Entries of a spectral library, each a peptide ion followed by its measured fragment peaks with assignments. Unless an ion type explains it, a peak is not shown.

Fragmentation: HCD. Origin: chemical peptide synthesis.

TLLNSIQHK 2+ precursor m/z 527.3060
129.102	36	y(1)-H2O+
147.113	57	y(1)+
187.144	909	a(2)+
215.139	642	b(2)+
228.135	33	int LN
266.159	33	y(2)-H2O+
284.171	126	y(2)+
328.223	92	b(3)+
363.698	34	y(6)++
411.235	29	y(7)-H2O++
411.726	60	y(7)-NH3++
412.230	67	y(3)+
420.240	532	y(7)++
442.268	28	b(4)+
476.782	166	y(8)++
518.302	96	p-H2O++
518.796	123	p-NH3++
525.315	71	y(4)+
612.346	211	y(5)+
708.378	40	y(6)-H2O+
709.361	65	y(6)-NH3+
726.389	604	y(6)+
821.467	56	y(7)-H2O+
822.449	105	y(7)-NH3+
839.473	999	y(7)+
907.497	28	b(8)+
How sure: confident

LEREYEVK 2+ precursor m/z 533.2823
129.102	168	y(1)-H2O+
130.086	104	y(1)-NH3+
147.113	294	y(1)+
228.170	40	y(2)-H2O+
243.133	18	b(2)+
246.181	536	y(2)+
399.234	16	b(3)+
410.693	60	b(6)++
412.218	59	y(6)++
476.739	15	y(7)++
524.772	103	p-NH3++
528.279	44	b(4)+
538.288	29	y(4)+
691.343	47	b(5)+
792.385	50	a(6)+
806.400	19	y(6)-NH3+
820.383	999	b(6)+
891.456	63	a(7)+
919.452	457	b(7)+
935.452	18	y(7)-NH3+
How sure: confident

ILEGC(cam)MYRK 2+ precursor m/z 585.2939
129.102	23	y(1)-H2O+
147.113	28	y(1)+
199.180	558	a(2)+
227.175	357	b(2)+
243.134	40	int LE
303.214	28	y(2)+
356.218	48	b(3)+
407.688	77	y(6)++
463.204	138	y(7)-H2O++
466.277	41	y(3)+
472.210	368	y(7)++
528.751	520	y(8)++
597.315	69	y(4)+
757.347	78	y(5)+
814.369	458	y(6)+
925.397	49	y(7)-H2O+
926.385	34	y(7)-NH3+
943.412	999	y(7)+
1056.494	166	y(8)+
How sure: confident

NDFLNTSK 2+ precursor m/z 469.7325
120.081	255	imm(F)
129.102	201	y(1)-H2O+
147.113	178	y(1)+
202.082	291	a(2)+
230.077	495	b(2)+
234.145	126	y(2)+
335.192	182	y(3)+
377.146	217	b(3)+
432.213	103	y(4)-NH3+
449.235	523	y(4)+
460.727	108	p-H2O++
461.224	154	p-NH3++
562.319	880	y(5)+
709.388	999	y(6)+
806.403	110	y(7)-H2O+
824.415	288	y(7)+
How sure: confident